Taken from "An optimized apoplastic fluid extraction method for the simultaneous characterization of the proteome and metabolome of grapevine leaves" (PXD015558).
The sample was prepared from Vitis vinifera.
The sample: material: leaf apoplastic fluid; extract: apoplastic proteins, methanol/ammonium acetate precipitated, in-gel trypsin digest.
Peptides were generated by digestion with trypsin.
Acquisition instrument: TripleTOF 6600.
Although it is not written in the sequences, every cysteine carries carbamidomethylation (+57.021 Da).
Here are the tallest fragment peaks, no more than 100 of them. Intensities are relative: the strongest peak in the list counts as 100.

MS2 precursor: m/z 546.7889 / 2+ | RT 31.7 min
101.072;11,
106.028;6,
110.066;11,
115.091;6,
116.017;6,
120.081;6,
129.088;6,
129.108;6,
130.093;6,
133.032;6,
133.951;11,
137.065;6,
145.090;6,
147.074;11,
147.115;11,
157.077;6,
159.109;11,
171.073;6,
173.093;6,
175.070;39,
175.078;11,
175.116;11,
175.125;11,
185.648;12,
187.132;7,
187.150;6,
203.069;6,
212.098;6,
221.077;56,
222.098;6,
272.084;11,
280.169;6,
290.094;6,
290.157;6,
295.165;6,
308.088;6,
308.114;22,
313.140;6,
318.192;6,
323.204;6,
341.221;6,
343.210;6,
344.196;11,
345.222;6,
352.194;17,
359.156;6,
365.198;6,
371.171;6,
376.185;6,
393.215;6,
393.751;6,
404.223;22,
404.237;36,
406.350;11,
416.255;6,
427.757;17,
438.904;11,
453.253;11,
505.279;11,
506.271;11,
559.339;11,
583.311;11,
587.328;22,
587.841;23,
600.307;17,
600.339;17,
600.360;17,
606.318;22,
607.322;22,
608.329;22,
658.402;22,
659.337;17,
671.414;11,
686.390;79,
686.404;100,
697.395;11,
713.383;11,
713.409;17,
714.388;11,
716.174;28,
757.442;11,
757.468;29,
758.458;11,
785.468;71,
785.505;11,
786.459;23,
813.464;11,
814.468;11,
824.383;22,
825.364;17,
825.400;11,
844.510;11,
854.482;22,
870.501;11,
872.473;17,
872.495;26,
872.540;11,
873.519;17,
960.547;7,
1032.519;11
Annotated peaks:
221.077 y2
308.114 y3
343.210 b3
587.328 b5
686.404 b6
785.468 b7
872.495 b8
203.069 y2-H2O
290.094 y3-H2O
854.482 b8-H2O
427.757 b8-H2O++
559.339 a5
658.402 a6
757.468 a7
844.510 a8
344.196 int(PFV)
120.081 imm. F
786.459 b7 isotope
Sequence: VRSPFVVSSD (confident)
Modified residues: none | Mass error: +1.9 ppm | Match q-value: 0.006 | Precursor neutral mass: 1091.563 Da | Order not fixed by the main ion series: V1-S3, P4-F5, S9-D10
Likely interfering peptide: TIHTFLVGCTTSAAR/3 at m/z 545.61, with y1 175.116, b3 352.194, y4 404.223, b4 453.253, y5 505.279, b5 600.307, y6 606.318, b6 713.409